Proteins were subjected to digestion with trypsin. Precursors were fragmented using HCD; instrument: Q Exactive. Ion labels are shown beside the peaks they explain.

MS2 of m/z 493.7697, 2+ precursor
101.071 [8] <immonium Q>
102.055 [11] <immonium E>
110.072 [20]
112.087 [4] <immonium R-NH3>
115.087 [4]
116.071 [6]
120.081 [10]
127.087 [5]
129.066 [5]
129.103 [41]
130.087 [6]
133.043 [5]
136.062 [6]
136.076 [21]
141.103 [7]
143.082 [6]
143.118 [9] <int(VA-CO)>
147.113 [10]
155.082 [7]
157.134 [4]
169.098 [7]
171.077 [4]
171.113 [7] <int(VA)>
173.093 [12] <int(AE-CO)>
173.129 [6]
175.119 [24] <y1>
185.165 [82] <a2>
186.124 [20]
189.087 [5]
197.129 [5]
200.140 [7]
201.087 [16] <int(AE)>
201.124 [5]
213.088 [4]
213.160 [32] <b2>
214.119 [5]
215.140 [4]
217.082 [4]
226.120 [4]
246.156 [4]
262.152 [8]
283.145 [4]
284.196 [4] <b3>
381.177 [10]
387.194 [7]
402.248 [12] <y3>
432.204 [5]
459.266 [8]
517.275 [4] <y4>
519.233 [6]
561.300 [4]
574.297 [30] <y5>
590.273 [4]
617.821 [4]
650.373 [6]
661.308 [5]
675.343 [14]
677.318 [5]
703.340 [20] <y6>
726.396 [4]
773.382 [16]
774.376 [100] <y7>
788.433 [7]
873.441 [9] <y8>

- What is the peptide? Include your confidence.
  LVAEGDQVR, very high
Probable second peptide in the scan: AKPPADPAAAASPC[+57.0215]R (3+), giving b2 200.140, y3 432.204, y4 519.233, y5 590.273, y6 661.308